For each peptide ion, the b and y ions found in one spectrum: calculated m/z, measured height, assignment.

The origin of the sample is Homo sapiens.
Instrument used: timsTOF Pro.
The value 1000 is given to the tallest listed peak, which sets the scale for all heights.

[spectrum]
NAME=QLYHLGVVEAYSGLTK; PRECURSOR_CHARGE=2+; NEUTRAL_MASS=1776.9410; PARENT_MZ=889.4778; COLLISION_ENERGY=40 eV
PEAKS
361.245 : 867 "y3+"
405.213 : 320 "b3+"
418.266 : 360 "y4+"
505.298 : 267 "y5+"
542.272 : 413 "b4+"
655.356 : 586 "b5+"
668.361 : 840 "y6+"
712.378 : 560 "b6+"
739.398 : 280 "y7+"
811.446 : 293 "b7+"
868.441 : 573 "y8+"
910.515 : 120 "b8+"
967.509 : 253 "y9+"
1039.557 : 240 "b9+"
1066.578 : 133 "y10+"
1110.594 : 267 "b10+"
1123.599 : 920 "y11+"
1236.683 : 147 "y12+"
1373.742 : 307 "y13+"
1417.711 : 1000 "b13+"
1530.795 : 560 "b14+"
1536.806 : 267 "y14+"

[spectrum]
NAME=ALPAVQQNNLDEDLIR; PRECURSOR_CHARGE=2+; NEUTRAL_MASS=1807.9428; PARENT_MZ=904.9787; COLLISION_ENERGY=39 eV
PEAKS
282.181 : 354 "b3+"
288.203 : 610 "y2+"
353.218 : 439 "b4+"
401.287 : 1000 "y3+"
452.287 : 134 "b5+"
516.314 : 378 "y4+"
580.345 : 439 "b6+"
645.357 : 415 "y5+"
708.404 : 463 "b7+"
760.384 : 268 "y6+"
822.447 : 354 "b8+"
873.468 : 805 "y7+"
987.511 : 463 "y8+"
1049.574 : 805 "b10+"
1101.553 : 256 "y9+"
1229.612 : 244 "y10+"
1357.671 : 524 "y11+"
1456.739 : 415 "y12+"
1521.754 : 146 "b14+"
1527.776 : 390 "y13+"
1624.829 : 244 "y14+"

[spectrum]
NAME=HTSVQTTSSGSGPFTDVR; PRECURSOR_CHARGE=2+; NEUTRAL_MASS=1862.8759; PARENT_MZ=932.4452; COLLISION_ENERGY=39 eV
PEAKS
274.187 : 1000 "y2+"
389.214 : 861 "y3+"
425.214 : 769 "b4+"
490.262 : 954 "y4+"
553.273 : 323 "b5+"
637.330 : 569 "y5+"
654.321 : 646 "b6+"
755.368 : 169 "b7+"
791.405 : 646 "y7+"
878.437 : 554 "y8+"
929.432 : 554 "b9+"
935.458 : 138 "y9+"
1022.490 : 615 "y10+"
1073.486 : 338 "b11+"
1109.522 : 415 "y11+"
1210.570 : 308 "y12+"
1311.618 : 923 "y13+"
1374.628 : 354 "b14+"
1439.676 : 508 "y14+"
1538.745 : 431 "y15+"
1590.703 : 138 "b16+"
1625.777 : 692 "y16+"

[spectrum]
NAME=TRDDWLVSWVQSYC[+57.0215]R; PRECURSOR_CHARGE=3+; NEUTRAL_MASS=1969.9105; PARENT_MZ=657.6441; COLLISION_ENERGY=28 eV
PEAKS
258.156 : 299 "b2+"
337.648 : 386 "b5++"
373.183 : 244 "b3+"
394.190 : 283 "b6++"
443.725 : 520 "b7++"
487.241 : 472 "b8++"
488.210 : 260 "b4+"
498.213 : 260 "y3+"
543.245 : 575 "y8++"
585.245 : 465 "y4+"
713.304 : 1000 "y5+"
737.360 : 488 "b12++"
787.373 : 189 "b6+"
812.372 : 79 "y6+"
886.442 : 197 "b7+"
973.474 : 181 "b8+"
998.451 : 87 "y7+"
1085.483 : 354 "y8+"
1159.553 : 268 "b9+"
1258.621 : 339 "b10+"